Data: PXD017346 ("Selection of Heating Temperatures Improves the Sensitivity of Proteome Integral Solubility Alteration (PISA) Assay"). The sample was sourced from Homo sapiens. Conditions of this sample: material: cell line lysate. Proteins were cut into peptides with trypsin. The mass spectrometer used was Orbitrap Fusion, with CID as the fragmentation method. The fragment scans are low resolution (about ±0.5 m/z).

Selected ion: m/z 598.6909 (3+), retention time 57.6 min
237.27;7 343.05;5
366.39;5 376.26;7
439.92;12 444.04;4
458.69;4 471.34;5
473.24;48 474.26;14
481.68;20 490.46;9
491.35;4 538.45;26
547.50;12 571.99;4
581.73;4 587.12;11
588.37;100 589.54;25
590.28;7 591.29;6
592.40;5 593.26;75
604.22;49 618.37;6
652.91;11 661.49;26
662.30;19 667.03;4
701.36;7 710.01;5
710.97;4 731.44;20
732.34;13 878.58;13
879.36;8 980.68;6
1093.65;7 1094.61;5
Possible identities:
  [TMT6plex]-LQFIFTNIDPK[TMT6plex] (confidence 0.99)
PTMs: a TMT 6/10/11-plex tag on the N-terminus and a TMT 6/10/11-plex tag on K11
Elemental formula: C80[13C]8H138N16[15N]2O21
Monoisotopic mass: 1793.0493 Da
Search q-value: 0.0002
Protein match: Kinetochore protein Spc25 (SPC25, Q9HBM1)
Protein's organism: Homo sapiens
Annotation: 237.27 y2 2+ | 376.26 y1 | 439.92 b5 2+ | 458.69 y6 2+ | 471.34 b2 | 473.24 y2 | 474.26 y2 isotope | 490.46 b6 2+ | 538.45 b7-H2O 2+ | 547.50 b7 2+ | 588.37 y3 | 589.54 y3 isotope | 590.28 a3 | 604.22 b8 2+ | 618.37 b3 | 661.49 b9 2+ | 710.01 b10 2+ | 731.44 b4 | 878.58 b5 | 1093.65 b7 | 1094.61 b7 isotope